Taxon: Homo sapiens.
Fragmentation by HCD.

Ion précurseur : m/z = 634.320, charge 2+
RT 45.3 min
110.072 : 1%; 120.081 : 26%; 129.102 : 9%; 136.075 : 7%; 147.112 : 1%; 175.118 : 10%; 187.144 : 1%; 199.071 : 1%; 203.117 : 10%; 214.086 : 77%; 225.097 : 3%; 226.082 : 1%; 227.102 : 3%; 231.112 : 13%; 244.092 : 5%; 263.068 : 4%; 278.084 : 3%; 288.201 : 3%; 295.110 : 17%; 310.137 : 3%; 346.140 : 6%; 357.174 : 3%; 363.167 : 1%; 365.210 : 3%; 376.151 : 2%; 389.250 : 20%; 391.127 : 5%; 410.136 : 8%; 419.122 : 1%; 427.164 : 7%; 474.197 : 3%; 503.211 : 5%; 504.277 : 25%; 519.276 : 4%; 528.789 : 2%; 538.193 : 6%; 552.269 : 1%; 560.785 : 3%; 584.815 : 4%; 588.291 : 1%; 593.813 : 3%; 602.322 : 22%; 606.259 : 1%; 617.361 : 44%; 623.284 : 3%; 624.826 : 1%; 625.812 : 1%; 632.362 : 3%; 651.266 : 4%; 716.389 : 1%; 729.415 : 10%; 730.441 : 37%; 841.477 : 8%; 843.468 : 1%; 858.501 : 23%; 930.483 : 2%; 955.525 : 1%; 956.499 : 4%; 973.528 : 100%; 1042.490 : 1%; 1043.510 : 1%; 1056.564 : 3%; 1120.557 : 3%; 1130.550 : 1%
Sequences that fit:
1. FM(ox)DQLLDTIR (0.99)
Modified residues: oxidation on M2; Chemical formula: C55H90N14O18S; Backbone bonds with an ion: 9 of 9; Protein's organism: Homo sapiens
Peaks accounted for:
120.08 imm(F)
175.12 y1
231.11 b2-CH4SO
244.09 internal-DQ
263.07 internal-M(ox)D
288.20 y2
295.11 b2
346.14 b3-CH4SO
357.17 internal-DQL
389.25 y3
391.13 internal-M(ox)DQ
410.14 b3
474.20 b4-CH4SO
504.28 y4
528.79 y9-CH4SO++
538.19 b4
552.27 y9-NH3++
560.79 y9++
602.32 prec-CH4SO++
617.36 y5
625.81 prec-NH3++
730.44 y6
841.48 y7-NH3
858.50 y7
955.53 y8-H2O
956.50 y8-NH3
973.53 y8
1056.56 y9-CH4SO
1120.56 y9